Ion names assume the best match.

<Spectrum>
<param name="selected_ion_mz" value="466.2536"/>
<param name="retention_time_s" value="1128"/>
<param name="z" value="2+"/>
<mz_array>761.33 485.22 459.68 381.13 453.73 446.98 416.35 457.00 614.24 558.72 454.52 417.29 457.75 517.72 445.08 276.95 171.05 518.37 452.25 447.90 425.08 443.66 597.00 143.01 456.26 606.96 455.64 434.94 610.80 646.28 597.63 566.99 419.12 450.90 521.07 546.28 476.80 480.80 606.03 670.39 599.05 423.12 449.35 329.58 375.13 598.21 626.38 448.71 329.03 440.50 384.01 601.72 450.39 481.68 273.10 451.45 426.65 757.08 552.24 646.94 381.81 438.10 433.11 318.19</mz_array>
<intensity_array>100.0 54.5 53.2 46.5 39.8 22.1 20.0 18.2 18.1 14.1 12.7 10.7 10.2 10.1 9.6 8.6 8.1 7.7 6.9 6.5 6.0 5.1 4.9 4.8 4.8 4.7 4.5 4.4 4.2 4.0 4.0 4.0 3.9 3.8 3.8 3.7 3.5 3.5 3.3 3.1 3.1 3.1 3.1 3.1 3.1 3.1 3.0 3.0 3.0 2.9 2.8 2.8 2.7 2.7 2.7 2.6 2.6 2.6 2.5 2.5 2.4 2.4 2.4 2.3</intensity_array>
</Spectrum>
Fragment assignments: 485.22: y4 | 614.24: y5 +E | 761.33: y6 +F | 381.13: y6^2 | 171.05: b2 +AV | 318.19: b3 +F | 143.01: a2 | 457.00: precursor-18^2
Rank 1: AVFEPNVR (confidence 90%)
Monoisotopic mass: 930.4923 Da
Bonds covered: 3 of 7
Protein match: Peptidase S9 family protein (VNG_0409C, Q9HS46)
Observed mass: 930.493 Da
Peptide ends: one end was not made by the enzyme

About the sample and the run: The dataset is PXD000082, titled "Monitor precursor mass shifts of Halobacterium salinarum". The study's record names Halobacterium salinarum and Homo sapiens. The study monitors systematic precursor mass shifts in high-resolution LC-MS/MS proteomics data, using tryptic digests of Halobacterium salinarum NRC-1 lysates, including a gas vesicle-depleted lysate, and human lung adenocarcinoma cell line lysates. This run is a gas vesicle-depleted lysate of H. salinarum NRC-1. Conditions of this sample: strain: NRC-1; material: gas vesicle-depleted cell lysate; medium: complex Halobacterium medium with trace metals (CM+). The proteins underwent trypsin digestion. MS2 spectra: CID, acquired on LTQ Orbitrap. The fragment scans are low resolution (about ±0.5 m/z).